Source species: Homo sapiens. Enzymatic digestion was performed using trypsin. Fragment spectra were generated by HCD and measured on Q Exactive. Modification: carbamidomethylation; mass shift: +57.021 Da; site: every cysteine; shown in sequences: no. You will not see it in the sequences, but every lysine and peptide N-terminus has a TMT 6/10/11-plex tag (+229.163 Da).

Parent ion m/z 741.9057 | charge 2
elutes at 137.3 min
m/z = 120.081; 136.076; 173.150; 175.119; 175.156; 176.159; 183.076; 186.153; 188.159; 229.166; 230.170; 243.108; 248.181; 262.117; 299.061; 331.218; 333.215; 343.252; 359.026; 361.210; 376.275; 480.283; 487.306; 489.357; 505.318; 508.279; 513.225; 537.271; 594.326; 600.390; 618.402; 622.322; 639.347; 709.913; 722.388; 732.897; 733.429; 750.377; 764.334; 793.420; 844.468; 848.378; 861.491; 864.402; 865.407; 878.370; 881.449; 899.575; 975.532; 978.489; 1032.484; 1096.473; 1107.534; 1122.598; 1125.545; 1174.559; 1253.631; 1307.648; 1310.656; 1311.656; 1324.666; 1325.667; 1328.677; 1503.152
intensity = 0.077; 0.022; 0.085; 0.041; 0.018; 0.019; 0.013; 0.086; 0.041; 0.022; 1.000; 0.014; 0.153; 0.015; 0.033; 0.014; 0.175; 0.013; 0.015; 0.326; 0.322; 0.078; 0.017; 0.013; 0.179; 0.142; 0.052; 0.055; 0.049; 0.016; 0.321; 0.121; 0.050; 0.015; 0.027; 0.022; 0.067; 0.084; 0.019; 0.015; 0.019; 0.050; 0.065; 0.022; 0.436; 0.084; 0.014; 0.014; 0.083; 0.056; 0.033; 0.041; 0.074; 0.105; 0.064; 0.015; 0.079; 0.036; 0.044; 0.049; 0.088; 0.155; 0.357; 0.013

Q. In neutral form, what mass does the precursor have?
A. The neutral mass is 1481.797 Da, from (m/z − 1.00728) × 2.

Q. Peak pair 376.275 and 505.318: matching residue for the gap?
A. The spacing of 129.043 matches glutamate (E), whose residue mass is 129.043.

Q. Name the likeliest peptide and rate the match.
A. MFNQDIEK
Assignment confidence: almost certain

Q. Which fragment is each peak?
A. 120.081 immonium F | 230.170 cleaved tag | 243.108 NQ internal | 262.117 FN internal | 333.215 a1 | 361.210 b1 | 376.275 y1 | 480.283 a2 | 487.306 y2-18 | 505.318 y2 | 508.279 b2 | 594.326 a3 | 600.390 y3-18 | 618.402 y3 | 622.322 b3 | 722.388 a4 | 732.897 p-18^2 | 733.429 y4 | 750.377 b4 | 844.468 y5-17 | 848.378 b5-17 | 861.491 y5 | 865.407 b5 | 975.532 y6 | 978.489 b6 | 1107.534 b7 | 1122.598 y7

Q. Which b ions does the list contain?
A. b1, b2, b3, b4, b5, b6 and b7.

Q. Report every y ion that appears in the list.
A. y1, y2, y3, y4, y5, y6 and y7.

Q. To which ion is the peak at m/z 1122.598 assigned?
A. m/z 1122.598 is identified as y7, representing the last 7 residues (FNQDIEK), charge 1+.